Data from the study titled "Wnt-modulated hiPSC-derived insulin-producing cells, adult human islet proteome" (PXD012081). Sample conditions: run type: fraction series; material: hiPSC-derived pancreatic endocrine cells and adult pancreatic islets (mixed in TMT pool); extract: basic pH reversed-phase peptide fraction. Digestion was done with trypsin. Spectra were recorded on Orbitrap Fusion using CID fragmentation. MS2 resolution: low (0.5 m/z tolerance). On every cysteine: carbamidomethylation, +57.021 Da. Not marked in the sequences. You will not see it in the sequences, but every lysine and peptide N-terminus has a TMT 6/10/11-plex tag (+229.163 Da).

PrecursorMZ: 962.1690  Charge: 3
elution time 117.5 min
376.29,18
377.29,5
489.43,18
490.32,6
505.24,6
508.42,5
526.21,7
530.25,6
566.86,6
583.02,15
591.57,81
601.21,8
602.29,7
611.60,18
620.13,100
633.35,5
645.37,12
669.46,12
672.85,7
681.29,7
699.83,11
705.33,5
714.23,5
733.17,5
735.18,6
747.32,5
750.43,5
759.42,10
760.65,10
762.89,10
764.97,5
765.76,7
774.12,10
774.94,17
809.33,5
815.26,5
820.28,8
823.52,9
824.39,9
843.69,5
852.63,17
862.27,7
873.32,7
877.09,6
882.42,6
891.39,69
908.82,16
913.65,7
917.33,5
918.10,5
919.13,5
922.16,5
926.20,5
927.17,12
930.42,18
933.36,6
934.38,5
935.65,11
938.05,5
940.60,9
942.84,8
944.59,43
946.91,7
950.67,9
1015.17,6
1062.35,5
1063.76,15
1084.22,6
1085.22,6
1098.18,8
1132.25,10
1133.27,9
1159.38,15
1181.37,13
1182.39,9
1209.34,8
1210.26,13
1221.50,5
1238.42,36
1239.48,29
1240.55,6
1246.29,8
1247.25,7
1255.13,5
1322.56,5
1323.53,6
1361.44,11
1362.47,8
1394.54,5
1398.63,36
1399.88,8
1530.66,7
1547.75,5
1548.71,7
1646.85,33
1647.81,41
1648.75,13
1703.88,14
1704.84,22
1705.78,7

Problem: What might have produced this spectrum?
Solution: QFQNGNDVNDWVGPPNNNGVIK (90%)

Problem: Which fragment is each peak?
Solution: 376.29 = y1 | 377.29 = y1+i | 489.43 = y2 | 490.32 = y2+i | 505.24 = b2 | 591.57 = y9^2 | 620.13 = y10^2 | 633.35 = b3 | 645.37 = y4 | 669.46 = y11^2 | 759.42 = y5 | 762.89 = y12^2 | 852.63 = b13^2 | 877.09 = y14^2 | 940.60 = b15-H2O^2 | 1063.76 = b17^2 | 1547.75 = b11 | 1646.85 = b12 | 1647.81 = b12+i | 1703.88 = b13

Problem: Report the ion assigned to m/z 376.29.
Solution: Identity of m/z 376.29: y1 - the last residue (K), charge 1+.

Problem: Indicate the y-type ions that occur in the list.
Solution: y1, y2, y4, y5, y9, y10, y11, y12 and y14.